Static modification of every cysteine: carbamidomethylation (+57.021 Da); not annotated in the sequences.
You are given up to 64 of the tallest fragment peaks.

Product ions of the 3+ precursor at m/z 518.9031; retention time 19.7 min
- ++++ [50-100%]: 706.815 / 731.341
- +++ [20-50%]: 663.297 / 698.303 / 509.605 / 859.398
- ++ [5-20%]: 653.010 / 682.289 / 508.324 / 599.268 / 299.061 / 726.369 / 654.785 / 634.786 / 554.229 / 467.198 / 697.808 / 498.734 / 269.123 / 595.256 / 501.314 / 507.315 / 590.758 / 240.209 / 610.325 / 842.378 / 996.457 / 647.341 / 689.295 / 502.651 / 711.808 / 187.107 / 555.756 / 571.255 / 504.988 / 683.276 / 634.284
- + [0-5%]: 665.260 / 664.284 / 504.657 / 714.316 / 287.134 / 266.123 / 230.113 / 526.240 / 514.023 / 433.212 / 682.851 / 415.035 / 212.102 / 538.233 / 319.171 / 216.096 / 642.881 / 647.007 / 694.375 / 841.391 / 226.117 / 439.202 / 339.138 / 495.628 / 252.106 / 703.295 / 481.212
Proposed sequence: (carb)-VSGASNHQPNSNSGR (0.99)
Modifications: carbamylation on the N-terminus
Chemical formula: C59H95N25O25
Error: -3.6 ppm
Protein: Isoleucine--tRNA ligase, mitochondrial (IARS2, Q9NSE4)
Position in protein: 45-59
Observed mass: 1553.687 Da
Ion assignments: [(212.102, "b2-H2O"), (216.096, "int. SGA"), (226.117, "int. QP"), (230.113, "b2"), (252.106, "int. NH"), (266.123, "int. HQ"), (269.123, "b3-H2O"), (287.134, "b3"), (319.171, "y3"), (339.138, "int. SNH"), (433.212, "y4"), (467.198, "int. SNHQ"), (498.734, "y9 2+"), (555.756, "y10 2+"), (590.758, "y11-NH3 2+"), (599.268, "y11 2+"), (634.284, "y6"), (634.786, "y12 2+"), (654.785, "y13-NH3 2+"), (663.297, "y13 2+"), (682.289, "b14-NH3 2+"), (697.808, "y14-H2O 2+"), (698.303, "y14-NH3 2+"), (706.815, "y14 2+"), (714.316, "y7-NH3"), (731.341, "y7"), (841.391, "y8-H2O"), (842.378, "y8-NH3"), (859.398, "y8"), (996.457, "y9")]

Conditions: The sample was prepared from Homo sapiens. The study examines how HER2-positive BT-474 breast cancer cells respond to the kinase inhibitor lapatinib and how kinome reprogramming and signalling rewiring arise in an established lapatinib-resistant cell line model. Proteome, kinome and phosphoproteome were profiled by mass spectrometry in three biological replicates. Sample details: strain: BT-474; material: cultured breast cancer cells; extract: full proteome, hydrophilic strong anion exchange fractionation; fraction: 1. Which fragmentation method? HCD.